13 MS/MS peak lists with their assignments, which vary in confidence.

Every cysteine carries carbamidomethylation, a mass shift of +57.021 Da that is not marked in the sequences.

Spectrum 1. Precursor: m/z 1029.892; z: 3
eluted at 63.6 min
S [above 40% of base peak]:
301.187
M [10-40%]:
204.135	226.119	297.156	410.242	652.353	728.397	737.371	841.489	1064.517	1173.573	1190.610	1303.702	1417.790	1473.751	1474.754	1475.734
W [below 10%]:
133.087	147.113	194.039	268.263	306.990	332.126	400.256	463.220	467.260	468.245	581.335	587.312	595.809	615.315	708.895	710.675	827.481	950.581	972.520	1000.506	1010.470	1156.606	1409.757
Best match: FPLDAAIIFSDILVVPQALGM[Oxidation]EVTMVPGK
Conf.: 0.50
Next best: FPLDAAIIFSDILVVPQALGMEVTM[Oxidation]VPGK (0.40)
These differ only in where the modification sits.
Interpreted peaks (best match): y1+ = 147.113, y2+ = 204.135, internal PQ = 226.119, internal PQA = 297.156, y3+ = 301.187, y4+ = 400.256, internal PQAL = 410.242, internal IFSD = 463.220, internal PQALG = 467.260, internal PLDAA = 468.245, internal PLDAAI = 581.335, b6+ = 615.315, b7+ = 728.397, y14++ = 737.371, b8+ = 841.489, y10+ = 1064.517, b11+ = 1190.610, b12+ = 1303.702, y14-CH4SO+ = 1409.757, y14+ = 1473.751, y14+ M+1 = 1474.754

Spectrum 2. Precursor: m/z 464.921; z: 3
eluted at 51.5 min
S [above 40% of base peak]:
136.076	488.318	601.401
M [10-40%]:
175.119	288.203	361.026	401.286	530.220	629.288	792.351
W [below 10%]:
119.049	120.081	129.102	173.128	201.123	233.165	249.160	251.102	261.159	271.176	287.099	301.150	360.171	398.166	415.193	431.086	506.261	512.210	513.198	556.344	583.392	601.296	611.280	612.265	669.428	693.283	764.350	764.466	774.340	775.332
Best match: DGNKDVYLSLLR
Conf.: 0.99
Chemical formula: C61H101N17O20
Interpreted peaks: imm. Y = 136.076, internal LS-CO = 173.128, y1+ = 175.119, internal LS = 201.123, y2-NH3+ = 271.176, b3+ = 287.099, y2+ = 288.203, b4-NH3+ = 398.166, y3+ = 401.286, b4+ = 415.193, y4+ = 488.318, internal KDVY = 506.261, b5-H2O+ = 512.210, b5-NH3+ = 513.198, b5+ = 530.220, y5-H2O+ = 583.392, a6+ = 601.296, y5+ = 601.401, b6-H2O+ = 611.280, b6-NH3+ = 612.265, b6+ = 629.288, y6+ = 764.466, b7-H2O+ = 774.340, b7-NH3+ = 775.332, b7+ = 792.351

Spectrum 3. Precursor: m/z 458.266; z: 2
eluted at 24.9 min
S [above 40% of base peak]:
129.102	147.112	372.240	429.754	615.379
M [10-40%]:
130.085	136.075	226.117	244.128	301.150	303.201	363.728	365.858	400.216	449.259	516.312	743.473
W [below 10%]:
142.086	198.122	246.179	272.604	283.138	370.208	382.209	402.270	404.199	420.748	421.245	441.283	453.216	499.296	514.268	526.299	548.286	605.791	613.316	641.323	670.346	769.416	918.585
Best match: GN[Deamidated]KVNVGVK
Conf.: 0.99
Chemical formula: C39H70N12O13
Interpreted peaks: y1-H2O+ = 129.102, y1-NH3+ = 130.085, y1+ = 147.112, internal N[Deamidated]K = 244.128, y2+ = 246.179, b3-H2O+ = 283.138, b3+ = 301.150, y3+ = 303.201, y7-NH3++ = 363.728, internal VNVG = 370.208, y7++ = 372.240, b4-H2O+ = 382.209, b4+ = 400.216, y4+ = 402.270, y8-NH3++ = 421.245, y8++ = 429.754, internal KVNV = 441.283, precursor-H2O++ = 449.259, y5+ = 516.312, y6+ = 615.379, b7+ = 670.346, y7+ = 743.473, b8+ = 769.416

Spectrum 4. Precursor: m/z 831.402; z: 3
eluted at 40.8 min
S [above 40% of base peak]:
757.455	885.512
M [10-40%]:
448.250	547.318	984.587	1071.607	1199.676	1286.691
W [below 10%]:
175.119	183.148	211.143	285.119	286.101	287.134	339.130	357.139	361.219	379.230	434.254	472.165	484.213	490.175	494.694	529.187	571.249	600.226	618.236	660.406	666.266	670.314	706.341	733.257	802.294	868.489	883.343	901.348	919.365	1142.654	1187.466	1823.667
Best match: ESSADGADSVSAQSGASVQPLVSSVR via the M+1 peak
Conf.: 0.90
Chemical formula: C100H167N31O43
Interpreted peaks: y1+ = 175.119, internal PL-CO = 183.148, internal PL = 211.143, b3-H2O+ = 286.101, internal SAQ = 287.134, b4-H2O+ = 357.139, y3+ = 361.219, y7++ = 379.230, y8-H2O++ = 434.254, y4+ = 448.250, b5-H2O+ = 472.165, b5+ = 490.175, b6-H2O+ = 529.187, y5+ = 547.318, b7-H2O+ = 600.226, b7+ = 618.236, y6+ = 660.406, b8+ = 733.257, y7+ = 757.455, b9-H2O+ = 802.294, y8-NH3+ = 868.489, y8+ = 885.512, b10-H2O+ = 901.348, b10+ = 919.365, y9+ = 984.587, y10+ = 1071.607, y11+ = 1142.654, b13-H2O+ = 1187.466, y12+ = 1199.676, y13+ = 1286.691

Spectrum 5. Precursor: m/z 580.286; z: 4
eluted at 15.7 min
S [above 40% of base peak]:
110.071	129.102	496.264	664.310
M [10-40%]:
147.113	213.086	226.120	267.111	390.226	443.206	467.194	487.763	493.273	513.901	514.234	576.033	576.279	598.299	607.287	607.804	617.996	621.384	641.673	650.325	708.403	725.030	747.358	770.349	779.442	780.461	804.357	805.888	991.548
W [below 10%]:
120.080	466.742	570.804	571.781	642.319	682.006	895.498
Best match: HEEAPGHRPTTNPN[Deamidated]ASKFAQK
Conf.: 0.99
Chemical formula: C99H152N32O33
Interpreted peaks: imm. H = 110.071, imm. F = 120.080, y1-H2O+ = 129.102, y1+ = 147.113, internal PN[Deamidated] = 213.086, internal APG = 226.120, b2+ = 267.111, y7++ = 390.226, b12+++ = 443.206, b4+ = 467.194, y4+ = 493.273, y9++ = 496.264, b14+++ = 513.901, b14+++ M+1 = 514.234, precursor-NH3++++ = 576.033, precursor-NH3++++ M+1 = 576.279, b11++ = 607.287, y17+++ = 617.996, y5+ = 621.384, y18+++ = 641.673, b12++ = 664.310, b19+++ = 682.006, y6+ = 708.403, b14++ = 770.349, y7+ = 779.442

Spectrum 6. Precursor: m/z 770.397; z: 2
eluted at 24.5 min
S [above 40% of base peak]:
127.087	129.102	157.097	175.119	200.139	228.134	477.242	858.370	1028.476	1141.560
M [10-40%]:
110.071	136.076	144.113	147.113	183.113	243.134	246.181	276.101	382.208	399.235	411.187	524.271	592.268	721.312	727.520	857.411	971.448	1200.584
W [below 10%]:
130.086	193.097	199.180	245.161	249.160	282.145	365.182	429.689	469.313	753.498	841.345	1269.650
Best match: [Carbamyl]-NLKLGIHEDSTNR
Conf.: 0.98
Chemical formula: C63H106N22O23
Interpreted peaks: imm. H = 110.071, y1+ = 175.119, b3-NH3+ = 382.208, b3+ = 399.235, y7++ = 429.689, y4+ = 477.242, y5+ = 592.268, y6+ = 721.312, y7-NH3+ = 841.345, y7+ = 858.370, y8+ = 971.448, y9+ = 1028.476, y10+ = 1141.560, y11+ = 1269.650

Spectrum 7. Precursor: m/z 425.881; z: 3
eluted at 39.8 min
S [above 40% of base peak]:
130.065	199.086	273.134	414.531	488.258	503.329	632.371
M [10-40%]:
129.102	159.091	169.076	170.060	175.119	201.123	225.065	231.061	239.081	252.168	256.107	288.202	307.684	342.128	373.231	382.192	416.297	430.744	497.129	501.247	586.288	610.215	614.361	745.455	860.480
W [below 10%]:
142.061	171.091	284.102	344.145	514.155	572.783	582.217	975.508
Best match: NWDDIESKLR
Conf.: 0.99
Chemical formula: C55H86N16O19
Interpreted peaks: imm. W = 159.091, y1+ = 175.119, internal DD = 231.061, y4++ = 252.168, a2+ = 273.134, b2-NH3+ = 284.102, y2+ = 288.202, y5-H2O++ = 307.684, internal DDI = 344.145, y6++ = 373.231, y3+ = 416.297, y7++ = 430.744, y8++ = 488.258, y4+ = 503.329, b4-NH3+ = 514.155, y9-NH3++ = 572.783, y5-H2O+ = 614.361, y5+ = 632.371, y6+ = 745.455, y7+ = 860.480, y8+ = 975.508

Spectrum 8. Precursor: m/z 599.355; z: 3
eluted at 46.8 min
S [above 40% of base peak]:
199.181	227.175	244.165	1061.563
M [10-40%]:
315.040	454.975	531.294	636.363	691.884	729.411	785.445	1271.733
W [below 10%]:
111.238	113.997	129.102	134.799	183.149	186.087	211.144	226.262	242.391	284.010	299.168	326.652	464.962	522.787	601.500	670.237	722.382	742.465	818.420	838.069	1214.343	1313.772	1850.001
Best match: LLIGQPLPNKMTVFPK
Conf.: 0.90
Chemical formula: C85H142N20O20S
Interpreted peaks: y1-H2O+ = 129.102, internal PL-CO = 183.149, internal GQ = 186.087, a2+ = 199.181, internal PL = 211.144, b2+ = 227.175, y2+ = 244.165, y9++ = 531.294, y11++ = 636.363, y12-NH3++ = 691.884, y14++ = 785.445

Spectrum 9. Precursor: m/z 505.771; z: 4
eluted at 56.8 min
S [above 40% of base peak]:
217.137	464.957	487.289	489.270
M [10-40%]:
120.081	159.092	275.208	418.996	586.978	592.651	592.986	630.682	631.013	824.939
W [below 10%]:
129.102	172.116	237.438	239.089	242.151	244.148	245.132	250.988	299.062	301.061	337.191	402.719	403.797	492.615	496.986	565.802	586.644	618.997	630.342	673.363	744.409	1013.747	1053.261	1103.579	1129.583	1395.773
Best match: MLQGN[Deamidated]LKETLFAWPDKK
Conf.: 0.60
Next best: MLQ[Deamidated]GNLKETLFAWPDKK (0.35)
These differ only in where the modification sits.
Interpreted peaks (best match): imm. F = 120.081, y1-H2O+ = 129.102, imm. W = 159.092, a2+ = 217.137, y4++ = 244.148, b2+ = 245.132, y2+ = 275.208, y5++ = 337.191, y4+ = 487.289, y12+++ = 492.615, y15+++ = 592.651, y15+++ M+1 = 592.986, y16+++ = 630.342, y5+ = 673.363, y6+ = 744.409, b10+ = 1129.583

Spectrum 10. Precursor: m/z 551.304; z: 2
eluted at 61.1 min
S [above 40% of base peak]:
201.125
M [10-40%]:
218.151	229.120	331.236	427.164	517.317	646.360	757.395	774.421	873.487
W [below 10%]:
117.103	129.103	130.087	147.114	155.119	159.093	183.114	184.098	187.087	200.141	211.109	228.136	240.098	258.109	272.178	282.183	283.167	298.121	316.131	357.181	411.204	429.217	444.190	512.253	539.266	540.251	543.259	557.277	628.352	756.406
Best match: N[Deamidated]LVQEWLAK
Conf.: 0.99
Chemical formula: C51H80N12O15
Interpreted peaks: y1-H2O+ = 129.103, y1-NH3+ = 130.087, y1+ = 147.114, imm. W = 159.093, y2-H2O+ = 200.141, a2+ = 201.125, b2-H2O+ = 211.109, y2+ = 218.151, internal VQ = 228.136, b2+ = 229.120, internal QE-H2O = 240.098, internal QE = 258.109, internal EW-H2O = 298.121, internal EW = 316.131, y3+ = 331.236, internal VQE = 357.181, internal EWL-H2O = 411.204, internal EWL = 429.217, internal QEW = 444.190, y4+ = 517.317, internal VQEW = 543.259, internal QEWL = 557.277, y5-H2O+ = 628.352, y5+ = 646.360, y6-H2O+ = 756.406, y6-NH3+ = 757.395, y6+ = 774.421, y7+ = 873.487

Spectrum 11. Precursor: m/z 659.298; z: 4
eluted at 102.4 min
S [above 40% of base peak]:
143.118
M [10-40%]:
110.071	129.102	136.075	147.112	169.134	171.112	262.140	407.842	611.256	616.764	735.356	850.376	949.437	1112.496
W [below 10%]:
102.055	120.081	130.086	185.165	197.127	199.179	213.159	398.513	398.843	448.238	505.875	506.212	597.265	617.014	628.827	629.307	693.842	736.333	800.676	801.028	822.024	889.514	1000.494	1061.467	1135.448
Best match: GIPVM[Oxidation]GHSEGICHMYVDSEASVDK
Conf.: 0.60
Next best: GIPVMGHSEGICHM[Oxidation]YVDSEASVDK (0.30)
These differ only in where the modification sits.
Interpreted peaks (best match): imm. E = 102.055, imm. H = 110.071, y1-H2O+ = 129.102, y1-NH3+ = 130.086, imm. Y = 136.075, a2+ = 143.118, y1+ = 147.112, internal PV-CO = 169.134, b2+ = 171.112, internal PV = 197.127, y2+ = 262.140, y4+ = 448.238, y22++++ = 616.764, y22++++ M+1 = 617.014, y7+ = 735.356, y22+++ = 822.024, y8+ = 850.376, y9+ = 949.437, y10+ = 1112.496

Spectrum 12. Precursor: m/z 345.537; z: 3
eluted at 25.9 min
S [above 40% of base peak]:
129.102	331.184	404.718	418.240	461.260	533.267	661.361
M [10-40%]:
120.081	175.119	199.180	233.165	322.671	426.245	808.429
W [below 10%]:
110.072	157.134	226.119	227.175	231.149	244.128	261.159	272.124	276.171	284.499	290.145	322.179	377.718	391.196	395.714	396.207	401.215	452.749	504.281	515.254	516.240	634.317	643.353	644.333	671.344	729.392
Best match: ILFKDKDR
Conf.: 0.99
Chemical formula: C47H79N13O13
Interpreted peaks: imm. F = 120.081, y1+ = 175.119, a2+ = 199.180, b2+ = 227.175, internal LF-CO = 233.165, internal KD = 244.128, internal LF = 261.159, internal FK = 276.171, y2+ = 290.145, y5-H2O++ = 322.179, y5-NH3++ = 322.671, y5++ = 331.184, internal FKD = 391.196, y6-H2O++ = 395.714, y6-NH3++ = 396.207, y3-NH3+ = 401.215, y6++ = 404.718, y3+ = 418.240, y7-NH3++ = 452.749, y7++ = 461.260, internal LFKD = 504.281, y4-H2O+ = 515.254, y4-NH3+ = 516.240, y4+ = 533.267, y5-H2O+ = 643.353, y5-NH3+ = 644.333, y5+ = 661.361, y6+ = 808.429

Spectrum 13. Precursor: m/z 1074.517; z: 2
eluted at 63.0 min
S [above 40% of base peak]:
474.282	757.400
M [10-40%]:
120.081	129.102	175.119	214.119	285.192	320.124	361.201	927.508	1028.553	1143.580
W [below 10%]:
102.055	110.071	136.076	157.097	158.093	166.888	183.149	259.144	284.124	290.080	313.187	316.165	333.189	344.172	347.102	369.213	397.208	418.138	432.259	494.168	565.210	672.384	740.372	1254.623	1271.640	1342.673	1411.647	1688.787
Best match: [Carbamyl]-GVGVFGDMAQDTGIPADIWR
Conf.: 0.90
Chemical formula: C94H142N26O30S
Interpreted peaks: imm. F = 120.081, internal VG-CO = 129.102, internal VG = 157.097, y1-NH3+ = 158.093, y1+ = 175.119, internal PAD = 284.124, internal FGD = 320.124, y2-NH3+ = 344.172, y2+ = 361.201, internal TGIP = 369.213, internal IPAD = 397.208, y3+ = 474.282, y6-NH3+ = 740.372, y6+ = 757.400, y8+ = 927.508, y9+ = 1028.553, y10+ = 1143.580, y11-NH3+ = 1254.623, y11+ = 1271.640, y12+ = 1342.673

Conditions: In terms of species, the sample is from Homo sapiens. Digestion enzyme: trypsin. Fragmentation used: HCD.